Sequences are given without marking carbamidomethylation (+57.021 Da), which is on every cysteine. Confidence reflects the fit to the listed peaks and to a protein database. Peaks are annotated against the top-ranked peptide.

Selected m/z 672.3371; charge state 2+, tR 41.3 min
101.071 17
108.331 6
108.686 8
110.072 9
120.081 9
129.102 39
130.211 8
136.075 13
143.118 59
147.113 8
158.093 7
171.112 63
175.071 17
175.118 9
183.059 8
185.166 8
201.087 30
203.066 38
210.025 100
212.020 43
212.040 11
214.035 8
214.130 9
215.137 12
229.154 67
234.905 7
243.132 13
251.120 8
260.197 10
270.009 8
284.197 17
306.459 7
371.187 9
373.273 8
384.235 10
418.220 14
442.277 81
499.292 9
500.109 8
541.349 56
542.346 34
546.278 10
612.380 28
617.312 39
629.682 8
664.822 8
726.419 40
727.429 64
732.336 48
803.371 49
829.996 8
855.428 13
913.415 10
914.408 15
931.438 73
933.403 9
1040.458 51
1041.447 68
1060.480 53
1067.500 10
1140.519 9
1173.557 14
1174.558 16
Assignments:
m/z 931.44: y8
m/z 171.11: b2
m/z 143.12: a2
m/z 1060.48: y9
m/z 803.37: y7
m/z 732.34: y6
m/z 617.31: y5
m/z 101.07: Q immonium
m/z 284.20: b3
m/z 1174.56: y10 M+1
m/z 914.41: y8-17
m/z 418.22: y3
m/z 1173.56: y10
m/z 913.42: y8-18
m/z 546.28: y4
m/z 175.12: y1
m/z 158.09: y1-17
What it could be:
  AVLEQADAQGWR	near certain, 99%
Precursor error: -2.5 ppm
Matched intensity: 33%
Bonds covered: 9 of 11
Neutral mass: 1342.660 Da
Order taken from the database: A1-V2, G10-W11

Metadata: The protease here was trypsin. Instrument: Q Exactive.